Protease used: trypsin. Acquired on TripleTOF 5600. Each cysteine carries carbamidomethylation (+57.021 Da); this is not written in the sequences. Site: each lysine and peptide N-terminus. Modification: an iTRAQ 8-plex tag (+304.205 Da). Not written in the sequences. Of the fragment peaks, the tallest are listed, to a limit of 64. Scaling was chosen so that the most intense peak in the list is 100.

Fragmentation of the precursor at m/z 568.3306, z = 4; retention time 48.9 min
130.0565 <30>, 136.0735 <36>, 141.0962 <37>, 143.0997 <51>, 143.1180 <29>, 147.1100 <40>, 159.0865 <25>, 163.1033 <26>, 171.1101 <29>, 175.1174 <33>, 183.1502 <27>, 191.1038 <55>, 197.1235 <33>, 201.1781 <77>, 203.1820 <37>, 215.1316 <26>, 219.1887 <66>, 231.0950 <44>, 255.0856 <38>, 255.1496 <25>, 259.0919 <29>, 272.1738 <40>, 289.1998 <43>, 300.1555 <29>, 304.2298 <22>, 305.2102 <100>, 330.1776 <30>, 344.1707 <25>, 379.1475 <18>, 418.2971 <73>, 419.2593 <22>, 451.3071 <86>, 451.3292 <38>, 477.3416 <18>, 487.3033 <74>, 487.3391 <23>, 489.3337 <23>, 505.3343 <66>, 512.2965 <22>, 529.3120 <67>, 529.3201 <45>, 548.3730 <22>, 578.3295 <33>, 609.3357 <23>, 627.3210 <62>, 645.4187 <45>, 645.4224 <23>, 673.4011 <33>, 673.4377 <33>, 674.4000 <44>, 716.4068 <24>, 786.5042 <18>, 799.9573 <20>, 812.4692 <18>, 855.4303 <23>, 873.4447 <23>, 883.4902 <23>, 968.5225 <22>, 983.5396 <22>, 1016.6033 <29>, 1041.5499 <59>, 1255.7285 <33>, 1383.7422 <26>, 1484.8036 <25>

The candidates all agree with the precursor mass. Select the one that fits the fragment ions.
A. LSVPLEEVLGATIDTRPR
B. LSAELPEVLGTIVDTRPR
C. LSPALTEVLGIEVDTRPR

The peptide is LSPALTEVLGIEVDTRPR (C). b and y ions that find a matching peak: 6 for A, 6 for B and 11 for C.

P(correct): 0.99
Matched peaks:
175.1174	y1
255.1496	y2-NH3
272.1738	y2
300.1555	internal GIE
305.2102	tag ion
418.2971	b1
477.3416	a2
505.3343	b2
512.2965	y4-NH3
529.3201	y4
578.3295	y10^2
627.3210	y5-NH3
786.5042	b5
855.4303	y7-NH3
883.4902	y16^2
968.5225	y8-NH3
1016.6033	b7
1383.7422	y12
1484.8036	y13